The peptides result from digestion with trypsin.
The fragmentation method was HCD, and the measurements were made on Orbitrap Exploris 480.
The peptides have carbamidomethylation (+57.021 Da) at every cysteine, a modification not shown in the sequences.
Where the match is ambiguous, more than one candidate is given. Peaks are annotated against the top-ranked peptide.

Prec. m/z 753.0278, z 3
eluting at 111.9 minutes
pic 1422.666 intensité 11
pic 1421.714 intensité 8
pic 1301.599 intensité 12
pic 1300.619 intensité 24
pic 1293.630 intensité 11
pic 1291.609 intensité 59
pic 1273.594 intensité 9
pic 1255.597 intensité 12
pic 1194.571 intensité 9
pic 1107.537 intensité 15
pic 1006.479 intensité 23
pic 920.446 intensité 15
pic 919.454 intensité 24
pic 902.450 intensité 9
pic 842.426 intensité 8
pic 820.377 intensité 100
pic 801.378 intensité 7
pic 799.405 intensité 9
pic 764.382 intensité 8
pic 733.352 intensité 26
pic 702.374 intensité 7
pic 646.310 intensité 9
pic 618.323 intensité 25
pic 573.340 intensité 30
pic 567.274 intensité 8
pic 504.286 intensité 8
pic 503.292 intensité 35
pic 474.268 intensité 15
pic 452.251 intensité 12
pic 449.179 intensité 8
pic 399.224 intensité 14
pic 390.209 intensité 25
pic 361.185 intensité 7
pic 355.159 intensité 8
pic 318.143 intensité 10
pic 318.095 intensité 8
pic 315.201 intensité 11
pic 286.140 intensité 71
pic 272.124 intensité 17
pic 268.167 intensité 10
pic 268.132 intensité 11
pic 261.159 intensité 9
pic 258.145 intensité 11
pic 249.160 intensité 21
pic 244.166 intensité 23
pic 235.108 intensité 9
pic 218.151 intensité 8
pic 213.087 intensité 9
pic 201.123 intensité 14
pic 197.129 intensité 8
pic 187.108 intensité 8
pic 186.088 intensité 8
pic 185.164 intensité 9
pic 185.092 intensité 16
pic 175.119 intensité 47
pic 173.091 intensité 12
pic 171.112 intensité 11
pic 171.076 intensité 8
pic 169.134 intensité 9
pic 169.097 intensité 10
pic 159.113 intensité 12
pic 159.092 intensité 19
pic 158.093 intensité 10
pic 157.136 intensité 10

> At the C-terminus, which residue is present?
Arginine (R).

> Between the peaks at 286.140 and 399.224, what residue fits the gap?
The residue matching the gap of 113.084 is leucine or isoleucine (L/I), residue mass 113.084.

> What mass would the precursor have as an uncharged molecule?
Neutral mass = 3 × (m/z − 1.00728) = 2256.062 Da.

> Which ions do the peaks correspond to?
[(175.12, "y1 +R"), (390.21, "y3 +SQ"), (503.29, "y4 +I"), (618.32, "y5 +D"), (733.35, "y6 +D"), (820.38, "y7 +S"), (919.45, "y8 +V"), (1006.48, "y9 +S"), (1107.54, "y10 +T"), (1194.57, "y11 +S"), (1291.61, "y12 +P"), (646.31, "y12 2+"), (1422.67, "y13 +M"), (286.14, "b3 +DGI"), (399.22, "b4 +L"), (158.09, "y1-NH3"), (1273.59, "y12-H2O"), (268.13, "b3-H2O"), (258.15, "a3"), (159.11, "int SV-CO"), (169.10, "int SV-H2O"), (171.11, "int GI"), (185.09, "int PS"), (187.11, "int SV"), (201.12, "int IS"), (235.11, "int FS"), (261.16, "int LF"), (318.10, "int SDD")]

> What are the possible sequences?
DGILFSTTMPSTSVSDDISQR, probability 0.99

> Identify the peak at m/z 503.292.
The peak at m/z 503.292 is the ion y4, which here means the last 4 residues (ISQR), charge 1+.